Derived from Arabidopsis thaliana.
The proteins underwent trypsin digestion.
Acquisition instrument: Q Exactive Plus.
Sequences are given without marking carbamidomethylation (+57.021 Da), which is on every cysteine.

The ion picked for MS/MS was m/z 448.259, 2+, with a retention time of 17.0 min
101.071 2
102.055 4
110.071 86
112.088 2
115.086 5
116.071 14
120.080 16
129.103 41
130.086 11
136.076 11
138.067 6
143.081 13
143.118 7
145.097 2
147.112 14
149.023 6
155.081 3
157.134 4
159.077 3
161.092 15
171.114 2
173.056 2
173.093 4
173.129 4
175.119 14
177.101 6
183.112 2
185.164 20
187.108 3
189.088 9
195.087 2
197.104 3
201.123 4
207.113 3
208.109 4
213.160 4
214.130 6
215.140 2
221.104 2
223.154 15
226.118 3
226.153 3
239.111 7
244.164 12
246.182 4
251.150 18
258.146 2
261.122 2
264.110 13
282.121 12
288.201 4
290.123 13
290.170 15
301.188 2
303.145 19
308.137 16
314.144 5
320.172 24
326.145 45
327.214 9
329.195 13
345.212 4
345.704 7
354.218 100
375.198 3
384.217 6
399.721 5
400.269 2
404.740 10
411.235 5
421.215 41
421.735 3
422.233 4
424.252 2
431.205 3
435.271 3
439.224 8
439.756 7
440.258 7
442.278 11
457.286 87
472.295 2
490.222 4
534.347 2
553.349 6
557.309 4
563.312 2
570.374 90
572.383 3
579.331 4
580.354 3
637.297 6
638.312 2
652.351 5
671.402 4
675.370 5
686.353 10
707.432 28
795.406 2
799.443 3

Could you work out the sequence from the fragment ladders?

Charge 2+ and m/z 448.259 put the neutral mass of the precursor at 894.503 Da.

y series read C-terminus first; origin at water plus a proton (19.018):
y1 147.112: +128.094 = K
y2 244.164: +97.052 = P
y3 400.269: +156.105 = R
y4 457.286: +57.017 = G
y5 570.374: +113.088 = L/I
y6 707.432: +137.058 = H
Mass difference, last y ion to MH+: 188.08 = a gap that fits G + M, or S + T (order open)

b series, read from the N-terminus, starting from a proton (1.007):
b2 189.088: +188.081 = a gap that fits G + M, or S + T (order open)
b3 326.145: +137.057 = H
b4 439.224: +113.079 = L/I
b6 652.351: +213.127 = a gap that fits G + R, or N + V (order open)
From the last b ion to the whole peptide (MH+, less water): 225.15 = a gap that fits K + P (order open)

What the steps support is {188.081}HLGRPK; they leave the rest open. Each L may be isoleucine.

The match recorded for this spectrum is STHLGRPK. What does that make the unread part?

- ST: calculated 188.080, observed 188.081
Its calculated mass is 894.504 Da, and the precursor gives 894.503.

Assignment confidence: almost certain
Peak annotations: 110.07 = H immonium, 112.09 = R-NH3 immonium, 129.10 = y1-H2O, 130.09 = y1-NH3, 143.12 = internal LG-CO, 147.11 = y1, 161.09 = a2, 171.11 = internal LG, 189.09 = b2, 214.13 = internal GR, 221.10 = internal TH-H2O, 223.15 = internal HL-CO, 226.15 = y2-H2O, 239.11 = internal TH, 244.16 = y2, 251.15 = internal HL, 308.14 = b3-H2O, 326.15 = b3, 327.21 = internal LGR, 345.70 = y6-NH3++, 354.22 = y6++, 400.27 = y3, 404.74 = y7++, 411.24 = a4, 421.22 = b4-H2O, 439.22 = b4, 440.26 = y4-NH3, 457.29 = y4, 553.35 = y5-NH3, 570.37 = y5, 652.35 = b6, 707.43 = y6